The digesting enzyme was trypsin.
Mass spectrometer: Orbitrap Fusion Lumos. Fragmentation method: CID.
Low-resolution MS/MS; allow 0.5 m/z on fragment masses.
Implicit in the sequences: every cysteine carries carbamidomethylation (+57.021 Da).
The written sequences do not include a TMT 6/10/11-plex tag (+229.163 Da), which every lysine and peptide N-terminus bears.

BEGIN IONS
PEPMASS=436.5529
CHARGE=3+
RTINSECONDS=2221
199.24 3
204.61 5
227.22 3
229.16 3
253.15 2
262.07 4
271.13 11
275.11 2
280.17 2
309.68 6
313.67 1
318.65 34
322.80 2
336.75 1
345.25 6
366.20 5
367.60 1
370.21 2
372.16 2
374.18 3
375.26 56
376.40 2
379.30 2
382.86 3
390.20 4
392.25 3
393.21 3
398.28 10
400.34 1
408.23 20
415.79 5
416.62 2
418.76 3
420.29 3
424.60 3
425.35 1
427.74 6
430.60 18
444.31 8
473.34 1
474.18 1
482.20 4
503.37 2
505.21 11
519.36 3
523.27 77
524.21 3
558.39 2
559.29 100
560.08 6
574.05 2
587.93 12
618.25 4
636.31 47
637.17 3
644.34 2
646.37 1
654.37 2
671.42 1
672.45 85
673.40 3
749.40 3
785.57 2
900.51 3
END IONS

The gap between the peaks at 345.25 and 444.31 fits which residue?
A residue mass of 99.07, that of valine (V), matches the observed gap of 99.06.

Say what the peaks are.
271.13 -> y2+ +HD, 408.23 -> y3+ +H, 204.61 -> y3++, 523.27 -> y4+ +D, 262.07 -> y4++, 636.31 -> y5+ +I, 318.65 -> y5++, 749.40 -> y6+ +I, 375.26 -> y6++, 482.20 -> y8++ +VD, 345.25 -> b1+ +D, 444.31 -> b2+ +V, 559.29 -> b3+ +D, 672.45 -> b4+ +I, 785.57 -> b5+ +I, 900.51 -> b6+ +D, 519.36 -> b7++ +H, 587.93 -> b8++ +H, 390.20 -> y3-H2O+, 505.21 -> y4-H2O+, 618.25 -> y5-H2O+, 430.60 -> precursor-H2O+++, 524.21 -> y4+ 13C, 637.17 -> y5+ 13C, 673.40 -> b4+ 13C

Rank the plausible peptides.
DVDIIDHHD
P(correct): 0.99
Competing matches: none